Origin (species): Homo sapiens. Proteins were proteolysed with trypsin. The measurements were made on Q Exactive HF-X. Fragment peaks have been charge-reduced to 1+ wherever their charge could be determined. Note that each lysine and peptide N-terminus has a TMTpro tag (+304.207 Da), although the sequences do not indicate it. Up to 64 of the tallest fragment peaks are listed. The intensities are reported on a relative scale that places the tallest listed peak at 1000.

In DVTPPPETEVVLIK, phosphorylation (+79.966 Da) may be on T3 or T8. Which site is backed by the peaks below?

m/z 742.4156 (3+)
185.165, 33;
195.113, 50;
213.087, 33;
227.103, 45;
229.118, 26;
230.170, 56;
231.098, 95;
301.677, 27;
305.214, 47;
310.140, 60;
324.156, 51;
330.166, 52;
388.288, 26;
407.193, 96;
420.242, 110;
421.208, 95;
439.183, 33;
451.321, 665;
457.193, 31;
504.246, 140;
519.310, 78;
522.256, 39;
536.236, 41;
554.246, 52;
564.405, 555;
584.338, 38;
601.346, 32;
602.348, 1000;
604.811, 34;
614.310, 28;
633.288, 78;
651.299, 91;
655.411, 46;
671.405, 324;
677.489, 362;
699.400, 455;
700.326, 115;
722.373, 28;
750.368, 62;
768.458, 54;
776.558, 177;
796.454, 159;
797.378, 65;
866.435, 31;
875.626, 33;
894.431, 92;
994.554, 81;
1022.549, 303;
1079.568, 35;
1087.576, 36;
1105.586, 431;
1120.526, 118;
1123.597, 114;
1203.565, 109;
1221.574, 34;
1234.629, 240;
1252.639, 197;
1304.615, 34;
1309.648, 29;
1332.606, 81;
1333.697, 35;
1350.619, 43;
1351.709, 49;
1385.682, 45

With the modification on T3 there is a fit to b3 at 700.326, b5 at 894.431 and b7 at 1120.526; with it on T8 there is not. Localized to T3: DVT(ph)PPPETEVVLIK.

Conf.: confident, 99%
Annotated peaks: 195.113 -> internal PP | 213.087 -> internal ET-H2O | 227.103 -> internal PE | 229.118 -> internal EV | 231.098 -> internal ET | 305.214 -> whole tag | 324.156 -> internal PPE | 330.166 -> internal TEV | 420.242 -> b1 | 421.208 -> internal PPPE | 451.321 -> y1 | 457.193 -> internal PETE | 519.310 -> b2 | 522.256 -> internal PPPET | 554.246 -> internal PPETE | 564.405 -> y2 | 602.348 -> b3-H3PO4 | 651.299 -> internal PPPETE | 677.489 -> y3 | 699.400 -> b4-H3PO4 | 700.326 -> b3 | 776.558 -> y4 | 796.454 -> b5-H3PO4 | 797.378 -> b4 | 866.435 -> a5 | 875.626 -> y5 | 894.431 -> b5 | 1022.549 -> b7-H3PO4 | 1120.526 -> b7 | 1123.597 -> b8-H3PO4 | 1203.565 -> b8-H2O | 1221.574 -> b8 | 1252.639 -> b9-H3PO4 | 1332.606 -> b9-H2O | 1350.619 -> b9 | 1351.709 -> b10-H3PO4